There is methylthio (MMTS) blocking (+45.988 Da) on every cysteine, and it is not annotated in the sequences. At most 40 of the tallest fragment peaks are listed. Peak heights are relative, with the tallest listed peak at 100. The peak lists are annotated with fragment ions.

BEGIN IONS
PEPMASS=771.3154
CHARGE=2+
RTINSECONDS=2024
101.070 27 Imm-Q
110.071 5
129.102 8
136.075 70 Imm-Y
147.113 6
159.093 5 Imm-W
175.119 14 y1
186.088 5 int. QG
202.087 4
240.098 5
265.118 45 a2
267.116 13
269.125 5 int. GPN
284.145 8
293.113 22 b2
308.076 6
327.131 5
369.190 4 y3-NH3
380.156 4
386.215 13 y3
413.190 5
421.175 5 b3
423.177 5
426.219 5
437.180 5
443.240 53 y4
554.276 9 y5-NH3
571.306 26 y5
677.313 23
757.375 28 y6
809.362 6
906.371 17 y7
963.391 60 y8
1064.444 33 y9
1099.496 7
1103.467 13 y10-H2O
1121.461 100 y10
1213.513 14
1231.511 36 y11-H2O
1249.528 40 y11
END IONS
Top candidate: YEQGTGCWQGPNR (secure, 99%)
Mods: only the fixed ones; Calculated mass: 1540.6187 Da; Share of listed intensity explained: 83%; Protein: Glucosidase 2 subunit beta (PRKCSH, A0AAD8CLY4); Location: 489-501; Neutral mass: 1540.616 Da

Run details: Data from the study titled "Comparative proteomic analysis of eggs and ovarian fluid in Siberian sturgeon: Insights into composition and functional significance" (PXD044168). Organism(s): Acipenser baerii. Protein cleavage by trypsin. Mass spectrometer used: Orbitrap Exploris 480.